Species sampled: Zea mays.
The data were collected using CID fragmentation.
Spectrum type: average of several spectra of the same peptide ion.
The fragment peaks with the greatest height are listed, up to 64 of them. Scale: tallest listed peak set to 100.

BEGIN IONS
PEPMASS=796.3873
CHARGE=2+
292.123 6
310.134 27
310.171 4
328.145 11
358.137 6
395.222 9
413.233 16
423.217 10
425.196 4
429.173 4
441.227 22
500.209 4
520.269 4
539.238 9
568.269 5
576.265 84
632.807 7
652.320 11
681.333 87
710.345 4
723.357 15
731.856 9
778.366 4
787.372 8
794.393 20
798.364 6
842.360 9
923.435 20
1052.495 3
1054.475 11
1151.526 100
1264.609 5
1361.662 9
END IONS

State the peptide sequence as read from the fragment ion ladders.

Converting the precursor at m/z 796.3873 (2+) to neutral mass gives 1590.760 Da.

y series, read from the C-terminus, starting from water plus a proton (19.018):
y2 310.171: +291.153 = possibly K + Y (order not shown)
y3 425.196: +115.025 = D
y4 539.238: +114.042 = N
y5 652.320: +113.082 = L/I
y6 723.357: +71.037 = A
y7 794.393: +71.036 = A
y8 923.435: +129.042 = E
y9 1054.475: +131.040 = M
y10 1151.526: +97.051 = P
y11 1264.609: +113.083 = L/I
y12 1361.662: +97.053 = P
Final y -> MH+: 230.11 = possibly E + T, or M + V (order not shown)

b ions, from the N-terminus, starting at a proton (1.007):
b(n) 328.145: +327.138 = residues left unassigned
b(n) 441.227: +113.082 = L/I
b(n) 798.364: +357.137 = residues left unassigned

Putting the steps together: [230.11 Da]PLPMEAALND[291.153 Da]. This is not a full sequence. Read L as L or I.

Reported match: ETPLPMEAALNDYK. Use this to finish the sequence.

230.11 = ET (calculated 230.090)
291.153 = YK (calculated 291.158)
Total: 1590.760 Da calculated, 1590.760 Da from the precursor.

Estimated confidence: 99%
Peak identities:
mz,ion
1151.526,y10
681.333,y12 2+
576.265,y10 2+
310.134,b3-H2O
441.227,b4
923.435,y8
794.393,y7
413.233,a4
723.357,y6
328.145,b3
1054.475,y9
652.320,y5
423.217,b4-H2O
539.238,y4
1361.662,y12
731.856,y13 2+
787.372,precursor-H2O 2+
632.807,y11 2+
358.137,int(PME)
798.364,b7
568.269,int(PLPME)
1264.609,y11
429.173,int(PMEA)
310.171,y2
500.209,int(PMEAA)
520.269,b5-H2O
425.196,y3